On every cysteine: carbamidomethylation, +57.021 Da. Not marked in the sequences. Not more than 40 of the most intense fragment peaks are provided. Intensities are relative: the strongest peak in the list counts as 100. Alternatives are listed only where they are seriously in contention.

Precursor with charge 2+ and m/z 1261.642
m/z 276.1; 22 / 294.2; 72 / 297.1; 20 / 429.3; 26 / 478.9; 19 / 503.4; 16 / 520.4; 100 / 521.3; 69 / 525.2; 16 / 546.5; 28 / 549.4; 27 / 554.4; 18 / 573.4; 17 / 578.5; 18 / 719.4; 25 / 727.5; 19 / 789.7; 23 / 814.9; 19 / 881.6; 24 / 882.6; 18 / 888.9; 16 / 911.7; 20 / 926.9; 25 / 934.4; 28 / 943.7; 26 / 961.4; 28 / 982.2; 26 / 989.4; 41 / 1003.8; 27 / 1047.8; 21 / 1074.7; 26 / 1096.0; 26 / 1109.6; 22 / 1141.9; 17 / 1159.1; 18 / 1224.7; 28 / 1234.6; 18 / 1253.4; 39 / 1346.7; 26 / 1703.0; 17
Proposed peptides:
- AATANIAYDDKVIELSQAQPEFK, probable
Modifications: none; Chemical formula: C112H176N28O38; Matched intensity: 37%; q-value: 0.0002; Measured neutral mass: 2521.269 Da; Residues the ladder does not order: A1-N5, I6-I13, E14-L15, S16-Q17, A18-Q19, P20-E21, F22-K23
Interpreted peaks: 294.2 y2; 297.1 b4-H2O; 429.3 b5; 520.4 y4; 525.2 b6-NH3; 719.4 y6; 934.4 y8; 982.2 y17-H2O(2+); 989.4 b10-NH3; 1047.8 y18(2+) or y9; 1346.7 b13

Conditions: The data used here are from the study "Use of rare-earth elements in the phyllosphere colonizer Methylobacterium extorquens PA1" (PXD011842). In terms of species, the sample is from Methylorubrum extorquens PA1. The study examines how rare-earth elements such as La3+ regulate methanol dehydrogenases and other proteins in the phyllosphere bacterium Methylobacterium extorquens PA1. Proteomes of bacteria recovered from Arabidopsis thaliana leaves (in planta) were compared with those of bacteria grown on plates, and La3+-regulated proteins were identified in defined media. Sample conditions: strain: PA1; material: bacterial cells. Protein cleavage by trypsin. The instrument was Orbitrap Fusion, and the fragmentation method was HCD. Low-resolution MS/MS; allow 0.5 m/z on fragment masses.